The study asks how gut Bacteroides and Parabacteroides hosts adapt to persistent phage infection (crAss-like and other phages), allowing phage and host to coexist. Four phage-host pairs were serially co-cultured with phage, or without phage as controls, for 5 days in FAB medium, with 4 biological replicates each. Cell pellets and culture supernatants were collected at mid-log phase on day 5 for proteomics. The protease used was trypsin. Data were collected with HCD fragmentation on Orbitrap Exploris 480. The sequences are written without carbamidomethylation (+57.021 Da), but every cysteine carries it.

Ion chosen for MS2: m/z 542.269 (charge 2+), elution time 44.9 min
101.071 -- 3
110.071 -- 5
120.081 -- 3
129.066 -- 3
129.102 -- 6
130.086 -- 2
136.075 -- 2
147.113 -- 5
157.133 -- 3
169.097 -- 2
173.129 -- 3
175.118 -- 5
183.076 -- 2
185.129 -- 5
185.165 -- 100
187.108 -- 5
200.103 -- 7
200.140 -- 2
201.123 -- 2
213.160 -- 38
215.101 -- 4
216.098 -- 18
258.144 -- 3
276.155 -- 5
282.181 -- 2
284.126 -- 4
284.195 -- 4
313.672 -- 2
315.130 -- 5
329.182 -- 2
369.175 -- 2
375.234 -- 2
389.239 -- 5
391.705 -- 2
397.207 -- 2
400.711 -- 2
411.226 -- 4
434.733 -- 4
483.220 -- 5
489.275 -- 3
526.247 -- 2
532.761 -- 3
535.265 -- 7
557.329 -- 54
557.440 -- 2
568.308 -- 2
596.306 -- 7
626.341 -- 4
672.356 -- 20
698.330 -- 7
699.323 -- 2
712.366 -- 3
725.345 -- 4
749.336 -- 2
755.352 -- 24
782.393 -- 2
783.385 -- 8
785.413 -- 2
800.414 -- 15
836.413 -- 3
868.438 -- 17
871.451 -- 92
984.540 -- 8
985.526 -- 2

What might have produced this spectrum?
TNLGYCTVR (prob. 90%)

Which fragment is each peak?
136.075 is Imm-Y; 175.118 is y1; 216.098 is b2; 329.182 is b3; 369.175 is b4-NH3; 375.234 is y3; 535.265 is y4; 698.330 is y5; 755.352 is y6; 868.438 is y7
Further peaks fit a co-eluting peptide: VIAQDPAIEK, 2+, precursor 542.31. Ions: 147.113 is y1; 213.160 is b2; 276.155 is y2; 284.195 is b3; 389.239 is y3; 557.329 is y5; 672.356 is y6; 800.414 is y7; 871.451 is y8; 984.540 is y9